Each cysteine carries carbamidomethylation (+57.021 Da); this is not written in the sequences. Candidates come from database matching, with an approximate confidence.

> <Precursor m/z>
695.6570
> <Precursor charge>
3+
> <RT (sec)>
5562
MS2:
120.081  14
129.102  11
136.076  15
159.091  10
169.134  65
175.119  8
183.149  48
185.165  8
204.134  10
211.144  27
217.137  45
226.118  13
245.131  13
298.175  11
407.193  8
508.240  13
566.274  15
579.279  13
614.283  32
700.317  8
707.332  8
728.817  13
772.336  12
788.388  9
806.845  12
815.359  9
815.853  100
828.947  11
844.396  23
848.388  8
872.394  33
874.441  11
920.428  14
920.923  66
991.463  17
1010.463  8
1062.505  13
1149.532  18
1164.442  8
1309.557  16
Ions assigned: 120.081 is Imm-F; 129.102 is y1-H2O; 136.076 is Imm-Y; 183.149 is internal-PL-CO; 211.144 is internal-PL; 217.137 is a2; 226.118 is y2-H2O; 245.131 is b2; 298.175 is internal-PLS; 407.193 is y3; 508.240 is y4; 579.279 is y5; 614.283 is y16(3+); 707.332 is y6; 728.817 is y12(2+); 772.336 is y13(2+); 806.845 is y14-H2O(2+); 815.853 is y14(2+); 844.396 is y7; 872.394 is y15(2+); 920.923 is y16(2+); 991.463 is y8; 1062.505 is y9; 1149.532 is y10; 1309.557 is y11
Plausible peptides:
  LMPLSSFCSAFHQATYN(-nh3)K 0.75
Observed mass: 2083.949 Da

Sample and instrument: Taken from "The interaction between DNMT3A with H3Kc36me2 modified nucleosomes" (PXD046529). This one is from Homo sapiens. Digestion protease: trypsin. Note that the instrument was Orbitrap Fusion Lumos.